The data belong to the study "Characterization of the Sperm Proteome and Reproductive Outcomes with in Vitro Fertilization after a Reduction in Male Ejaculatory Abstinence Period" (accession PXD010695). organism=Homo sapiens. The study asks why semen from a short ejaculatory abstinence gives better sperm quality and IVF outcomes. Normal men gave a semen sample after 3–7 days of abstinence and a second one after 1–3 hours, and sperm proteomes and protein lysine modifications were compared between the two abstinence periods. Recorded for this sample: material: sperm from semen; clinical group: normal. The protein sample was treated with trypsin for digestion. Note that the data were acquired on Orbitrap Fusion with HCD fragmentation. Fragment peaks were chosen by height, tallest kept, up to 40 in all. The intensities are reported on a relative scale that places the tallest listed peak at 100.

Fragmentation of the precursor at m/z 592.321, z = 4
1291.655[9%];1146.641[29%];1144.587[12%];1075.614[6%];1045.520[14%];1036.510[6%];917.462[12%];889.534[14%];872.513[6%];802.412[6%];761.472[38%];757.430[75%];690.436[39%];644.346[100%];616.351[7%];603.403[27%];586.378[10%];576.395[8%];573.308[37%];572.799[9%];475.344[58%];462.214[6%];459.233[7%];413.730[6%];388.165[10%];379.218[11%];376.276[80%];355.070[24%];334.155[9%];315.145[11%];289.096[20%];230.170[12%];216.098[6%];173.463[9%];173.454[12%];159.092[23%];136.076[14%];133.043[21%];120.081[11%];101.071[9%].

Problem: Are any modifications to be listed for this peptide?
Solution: Yes. On the peptide: a TMT 6/10/11-plex tag on the N-terminus, carbamidomethylation on C6 and a TMT 6/10/11-plex tag on K16.

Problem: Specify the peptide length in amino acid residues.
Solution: It contains 16 residues.

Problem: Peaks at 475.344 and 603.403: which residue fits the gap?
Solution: A residue mass of 128.059, that of glutamine (Q), matches the observed gap of 128.059.

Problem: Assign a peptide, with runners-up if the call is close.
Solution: [TMT6plex]-DVEALC[Carbamidomethyl]QVFWQASQVK[TMT6plex]
Conf.: near certain

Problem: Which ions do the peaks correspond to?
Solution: b(4) 644.35; y(1) 376.28; b(5) 757.43; y(2) 475.34; y(4) 690.44; y(5) 761.47; b(3) 573.31; y(3) 603.40; Imm-W 159.09; Imm-C(cam) 133.04; internal C[Carbamidomethyl]Q 289.10; y(6) 889.53; b(7) 1045.52; b(6) 917.46; tag ion 230.17; b(8) 1144.59; Imm-F 120.08; internal WQ 315.15; y(3)-NH3 586.38; internal C[Carbamidomethyl]QV 388.17; b(9) 1291.66; Imm-Q 101.07; internal FW 334.16; a(4) 616.35; internal FWQ 462.21; y(7) 1075.61; y(6)-NH3 872.51; internal SQ 216.10

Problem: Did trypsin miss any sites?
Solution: None were missed.

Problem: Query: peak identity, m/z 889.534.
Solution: m/z 889.534 is due to y(6), that is, the last 6 residues (QASQVK), charge 1+.

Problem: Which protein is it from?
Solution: Transketolase-like protein 1 (TKTL1, P51854), residues 191 to 206.